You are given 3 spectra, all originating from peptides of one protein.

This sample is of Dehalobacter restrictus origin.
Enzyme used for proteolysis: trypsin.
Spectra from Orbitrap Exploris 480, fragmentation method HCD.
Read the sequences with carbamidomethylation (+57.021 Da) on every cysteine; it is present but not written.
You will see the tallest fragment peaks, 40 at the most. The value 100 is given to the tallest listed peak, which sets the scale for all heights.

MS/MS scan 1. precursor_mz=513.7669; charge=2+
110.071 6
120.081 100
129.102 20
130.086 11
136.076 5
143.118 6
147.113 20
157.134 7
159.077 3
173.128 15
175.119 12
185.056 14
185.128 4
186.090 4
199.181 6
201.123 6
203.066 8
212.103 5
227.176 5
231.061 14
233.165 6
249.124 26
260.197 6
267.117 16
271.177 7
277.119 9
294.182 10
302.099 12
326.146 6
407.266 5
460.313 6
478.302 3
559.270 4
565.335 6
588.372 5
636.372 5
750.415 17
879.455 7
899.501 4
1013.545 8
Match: FENASALFK
Chance of being right: 99%
Ions assigned: 120.081 [imm F], 129.102 [y1-H2O], 130.086 [y1-NH3], 147.113 [y1], 157.134 [int AL-CO], 159.077 [int AS], 185.128 [int AL], 249.124 [a2], 277.119 [b2], 294.182 [y2], 407.266 [y3], 478.302 [y4], 565.335 [y5], 636.372 [y6], 750.415 [y7], 879.455 [y8]

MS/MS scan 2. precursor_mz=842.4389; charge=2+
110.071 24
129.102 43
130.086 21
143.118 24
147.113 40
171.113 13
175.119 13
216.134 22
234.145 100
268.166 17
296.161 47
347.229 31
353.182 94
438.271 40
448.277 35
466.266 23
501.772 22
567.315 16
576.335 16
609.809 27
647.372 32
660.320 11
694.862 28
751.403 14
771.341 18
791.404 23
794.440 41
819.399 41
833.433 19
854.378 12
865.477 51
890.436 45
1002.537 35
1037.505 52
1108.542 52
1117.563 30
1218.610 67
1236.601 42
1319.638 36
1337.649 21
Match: (-17.03)-QAIGITDHAFAQTLSK
Chance of being right: 99%
Ions assigned: 110.071 [imm H], 129.102 [y1-H2O], 130.086 [y1-NH3], 143.118 [int IG-CO], 147.113 [y1], 171.113 [int IG], 216.134 [y2-H2O], 234.145 [y2], 268.166 [a3], 296.161 [b3], 347.229 [y3], 353.182 [b4], 438.271 [a5], 448.277 [y4], 466.266 [b5], 501.772 [y9^2+], 567.315 [b6], 576.335 [y5], 609.809 [y11^2+], 647.372 [y6], 660.320 [b13-H2O^2+], 694.862 [y13^2+], 751.403 [y14^2+], 791.404 [a8], 794.440 [y7], 819.399 [b8], 833.433 [precursor-H2O^2+], 865.477 [y8], 890.436 [b9], 1002.537 [y9], 1037.505 [b10], 1108.542 [b11], 1117.563 [y10], 1218.610 [y11], 1236.601 [b12], 1319.638 [b13-H2O], 1337.649 [b13]

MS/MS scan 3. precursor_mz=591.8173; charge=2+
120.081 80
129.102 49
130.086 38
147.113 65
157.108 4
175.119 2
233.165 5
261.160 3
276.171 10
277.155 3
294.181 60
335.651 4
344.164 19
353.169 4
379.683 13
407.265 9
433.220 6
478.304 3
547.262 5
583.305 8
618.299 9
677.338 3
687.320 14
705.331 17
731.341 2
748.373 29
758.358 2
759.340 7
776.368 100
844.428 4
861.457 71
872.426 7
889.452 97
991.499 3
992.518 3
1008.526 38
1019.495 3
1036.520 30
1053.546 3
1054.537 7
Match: RFENASALFK
Chance of being right: 99%
Ions assigned: 120.081 [imm F], 129.102 [y1-H2O], 130.086 [y1-NH3], 147.113 [y1], 233.165 [int LF-CO], 261.160 [int LF], 276.171 [y2-H2O], 277.155 [y2-NH3], 294.181 [y2], 344.164 [b6-H2O^2+], 353.169 [b6^2+], 379.683 [b7-H2O^2+], 407.265 [y3], 433.220 [b3], 478.304 [y4], 547.262 [b4], 583.305 [precursor-NH3^2+], 618.299 [b5], 677.338 [a6], 687.320 [b6-H2O], 705.331 [b6], 748.373 [a7], 758.358 [b7-H2O], 759.340 [b7-NH3], 776.368 [b7], 861.457 [a8], 872.426 [b8-NH3], 889.452 [b8], 1008.526 [a9], 1019.495 [b9-NH3], 1036.520 [b9]

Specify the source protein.
M24 family metallopeptidase (GQ588_06830, A0A857DHJ2).

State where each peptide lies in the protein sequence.
RFENASALFK (111-120), FENASALFK (112-120), QAIGITDHAFAQTLSK (136-151).

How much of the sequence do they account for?
Of 352 residues, they cover 26 (7%).